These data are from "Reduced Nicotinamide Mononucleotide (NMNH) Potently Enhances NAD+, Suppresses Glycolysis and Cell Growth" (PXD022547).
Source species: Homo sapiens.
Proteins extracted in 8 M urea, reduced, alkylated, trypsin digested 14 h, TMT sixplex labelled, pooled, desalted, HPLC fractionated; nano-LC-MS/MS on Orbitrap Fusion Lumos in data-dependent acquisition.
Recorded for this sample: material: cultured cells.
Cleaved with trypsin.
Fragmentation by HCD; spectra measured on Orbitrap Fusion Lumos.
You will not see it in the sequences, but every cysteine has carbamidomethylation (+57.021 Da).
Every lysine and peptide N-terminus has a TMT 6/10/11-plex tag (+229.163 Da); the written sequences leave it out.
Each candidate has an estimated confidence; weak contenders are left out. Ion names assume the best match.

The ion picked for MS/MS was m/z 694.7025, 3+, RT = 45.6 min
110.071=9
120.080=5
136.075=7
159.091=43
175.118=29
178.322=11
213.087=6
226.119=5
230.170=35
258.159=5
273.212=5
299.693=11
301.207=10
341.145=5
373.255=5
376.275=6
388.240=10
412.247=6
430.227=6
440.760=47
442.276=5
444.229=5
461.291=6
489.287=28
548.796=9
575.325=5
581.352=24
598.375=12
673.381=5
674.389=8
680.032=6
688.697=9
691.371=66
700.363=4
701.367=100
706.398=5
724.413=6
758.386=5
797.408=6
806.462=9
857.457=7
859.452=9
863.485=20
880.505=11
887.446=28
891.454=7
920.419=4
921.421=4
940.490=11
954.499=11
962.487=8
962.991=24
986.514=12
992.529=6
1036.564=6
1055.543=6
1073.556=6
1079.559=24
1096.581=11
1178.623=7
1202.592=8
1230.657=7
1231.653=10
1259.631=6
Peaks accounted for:
  159.091 immonium W
  175.118 y1
  213.087 int(PD)
  226.119 int(PQ)
  230.170 cleaved tag
  273.212 a1
  299.693 y5++
  301.207 b1
  388.240 b2
  412.247 y7++
  440.760 y8++
  461.291 a3
  489.287 b3
  548.796 y10++
  581.352 y5-NH3
  598.375 y5
  688.697 precursor-H2O+++
  691.371 y12++
  701.367 b5
  797.408 y14++
  806.462 y7-NH3
  859.452 a6
  863.485 y8-NH3
  880.505 y8
  887.446 b6
  891.454 y16++
  954.499 b16++
  986.514 b7
  992.529 y9-NH3
  1055.543 b8-H2O
  1073.556 b8
  1079.559 y10-NH3
  1096.581 y10
  1178.623 y11-NH3
  1202.592 b9
Peptide: ASTPDWVSEGPQPGLRR
Conf.: 0.99
Modified residues: only the fixed ones | Elemental formula: C88[13C]4H145N26[15N]O28 | Monoisotopic mass: 2081.0857 Da | Error: -0.0 ppm | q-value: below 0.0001 | Measured neutral mass: 2081.086 Da | Residues the ladder does not order: P4-D5, P11-Q12, P13-R16